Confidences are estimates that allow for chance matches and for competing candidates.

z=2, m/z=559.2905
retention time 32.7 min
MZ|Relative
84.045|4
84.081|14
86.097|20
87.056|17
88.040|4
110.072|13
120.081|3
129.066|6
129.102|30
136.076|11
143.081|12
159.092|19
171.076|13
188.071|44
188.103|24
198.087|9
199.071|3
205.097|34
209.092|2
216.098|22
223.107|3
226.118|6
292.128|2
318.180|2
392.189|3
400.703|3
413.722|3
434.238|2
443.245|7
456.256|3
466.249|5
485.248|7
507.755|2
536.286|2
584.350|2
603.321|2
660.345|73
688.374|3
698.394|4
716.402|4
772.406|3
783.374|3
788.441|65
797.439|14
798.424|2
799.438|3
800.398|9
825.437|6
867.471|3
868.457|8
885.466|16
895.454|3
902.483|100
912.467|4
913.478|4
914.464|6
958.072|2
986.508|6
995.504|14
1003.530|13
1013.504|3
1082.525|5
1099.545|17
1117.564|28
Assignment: NTNKGRELW (prob. 99%)
Modified residues: none
Molecular formula: C48H76N16O15
Precursor error: -1.0 ppm
Share of listed intensity explained: 58%
Protein: Uveal autoantigen with coiled-coil domains and ankyrin repeats (UACA, Q9BZF9)
Location: 258-266
Peak annotations: [(84.045, "imm. E-H2O"), (84.081, "imm. K-NH3"), (86.097, "imm. L/I"), (87.056, "a1"), (159.092, "imm. W"), (188.103, "a2"), (198.087, "b2-H2O"), (199.071, "b2-NH3"), (205.097, "y1"), (216.098, "b2"), (318.180, "y2"), (392.189, "b7-NH3 2+"), (400.703, "b7 2+"), (456.256, "GREL internal"), (603.321, "y4"), (660.345, "y5"), (772.406, "a7"), (783.374, "b7-NH3"), (788.441, "y6"), (800.398, "b7"), (902.483, "y7"), (913.478, "b8"), (986.508, "y8-NH3"), (1003.530, "y8")]

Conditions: The analysed material came from Homo sapiens. Conditions of this sample: material: ovarian tumor tissue; clinical group: high-grade serous ovarian carcinoma; extract: MHC class I immunoprecipitated peptides (W6/32). Take into account that no protease digestion was applied to these peptides. Measured on Q Exactive HF.